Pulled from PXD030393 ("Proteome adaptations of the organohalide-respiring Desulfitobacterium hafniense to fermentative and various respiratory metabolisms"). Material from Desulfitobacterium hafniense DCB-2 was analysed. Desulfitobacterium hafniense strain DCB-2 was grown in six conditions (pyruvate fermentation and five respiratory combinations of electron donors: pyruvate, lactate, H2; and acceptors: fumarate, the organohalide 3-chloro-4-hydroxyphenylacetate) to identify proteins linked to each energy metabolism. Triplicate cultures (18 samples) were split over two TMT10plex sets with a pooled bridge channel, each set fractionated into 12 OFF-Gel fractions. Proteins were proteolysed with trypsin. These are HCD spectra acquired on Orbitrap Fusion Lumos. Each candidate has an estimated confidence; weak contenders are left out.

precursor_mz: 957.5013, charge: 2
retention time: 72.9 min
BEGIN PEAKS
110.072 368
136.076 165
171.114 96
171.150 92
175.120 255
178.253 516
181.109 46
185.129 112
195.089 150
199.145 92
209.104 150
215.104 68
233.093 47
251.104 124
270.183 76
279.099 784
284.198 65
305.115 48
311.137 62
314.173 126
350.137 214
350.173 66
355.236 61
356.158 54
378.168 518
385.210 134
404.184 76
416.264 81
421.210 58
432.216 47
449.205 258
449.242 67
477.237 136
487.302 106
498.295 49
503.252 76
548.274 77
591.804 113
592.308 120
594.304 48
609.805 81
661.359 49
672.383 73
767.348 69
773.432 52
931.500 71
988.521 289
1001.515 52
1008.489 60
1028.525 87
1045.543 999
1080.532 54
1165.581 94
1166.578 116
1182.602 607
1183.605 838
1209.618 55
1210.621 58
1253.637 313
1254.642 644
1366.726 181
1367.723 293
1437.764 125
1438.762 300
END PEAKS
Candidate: YDVVALAHGGGTTGQAGALR - 99%
Modifications: none
Formula: C82H132N26O27
Mass error: +6.5 ppm
Intensity explained: 74%
Backbone bonds with an ion: 14 of 19
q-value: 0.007
Neutral mass: 1912.988 Da
Fragment matches: 110.072 is imm(H); 136.076 is imm(Y); 171.114 is VA internal; 171.150 is VV-CO internal; 175.120 is y1; 181.109 is AH-CO internal; 185.129 is AL internal; 195.089 is HG internal; 199.145 is VV internal; 209.104 is AH internal; 215.104 is DV internal; 251.104 is a2; 270.183 is VVA internal; 279.099 is b2; 284.198 is VAL internal; 314.173 is DVV internal; 350.173 is a3; 355.236 is VALA internal; 378.168 is b3; 385.210 is DVVA internal; 416.264 is y4; 449.242 is a4; 477.237 is b4; 487.302 is y5; 548.274 is b5; 591.804 is y13(2+); 592.308 is y13(2+) 13C; 661.359 is b6; 672.383 is y7; 773.432 is y8; 931.500 is y10; 988.521 is y11; 1028.525 is y12-NH3; 1045.543 is y12; 1165.581 is y13-NH3; 1166.578 is y13-NH3 13C; 1182.602 is y13; 1183.605 is y13 13C; 1253.637 is y14; 1366.726 is y15; 1367.723 is y15 13C; 1437.764 is y16